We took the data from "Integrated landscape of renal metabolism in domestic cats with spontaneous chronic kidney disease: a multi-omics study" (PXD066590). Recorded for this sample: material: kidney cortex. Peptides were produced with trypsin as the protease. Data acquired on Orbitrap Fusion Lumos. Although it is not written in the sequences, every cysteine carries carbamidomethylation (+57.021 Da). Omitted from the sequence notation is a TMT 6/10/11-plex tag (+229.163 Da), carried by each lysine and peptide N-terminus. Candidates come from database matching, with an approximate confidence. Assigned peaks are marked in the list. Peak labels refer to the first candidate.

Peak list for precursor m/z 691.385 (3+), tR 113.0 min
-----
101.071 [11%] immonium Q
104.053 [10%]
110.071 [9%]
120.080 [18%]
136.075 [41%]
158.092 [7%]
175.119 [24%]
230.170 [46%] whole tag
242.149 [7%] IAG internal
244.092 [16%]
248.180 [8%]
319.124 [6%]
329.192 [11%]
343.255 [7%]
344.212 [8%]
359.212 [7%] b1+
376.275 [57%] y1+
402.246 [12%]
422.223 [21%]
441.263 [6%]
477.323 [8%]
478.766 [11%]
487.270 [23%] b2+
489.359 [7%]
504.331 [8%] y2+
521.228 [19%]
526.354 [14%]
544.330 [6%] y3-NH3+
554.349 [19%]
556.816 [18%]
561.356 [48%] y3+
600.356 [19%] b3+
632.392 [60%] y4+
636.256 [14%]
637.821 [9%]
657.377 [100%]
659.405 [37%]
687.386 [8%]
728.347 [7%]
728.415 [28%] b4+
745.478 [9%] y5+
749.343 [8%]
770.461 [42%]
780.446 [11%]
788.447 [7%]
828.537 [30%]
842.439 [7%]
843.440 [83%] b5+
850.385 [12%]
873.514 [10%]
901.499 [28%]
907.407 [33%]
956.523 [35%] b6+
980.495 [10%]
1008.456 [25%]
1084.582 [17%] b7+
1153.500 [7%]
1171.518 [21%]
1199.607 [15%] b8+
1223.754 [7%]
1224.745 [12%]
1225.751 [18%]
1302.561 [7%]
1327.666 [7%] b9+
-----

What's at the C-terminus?
It is lysine (K).

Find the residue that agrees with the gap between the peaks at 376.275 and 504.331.
A gap of 128.056 fits glutamine (Q), residue mass 128.059.

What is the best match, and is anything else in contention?
EQLQDLQDQIAGQK
Match probability: 0.99

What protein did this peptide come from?
Golgin subfamily A member 5 (GOLGA5, A0ABI7XKZ9), residues 512 to 525.

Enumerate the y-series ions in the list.
y1, y2, y3, y4 and y5.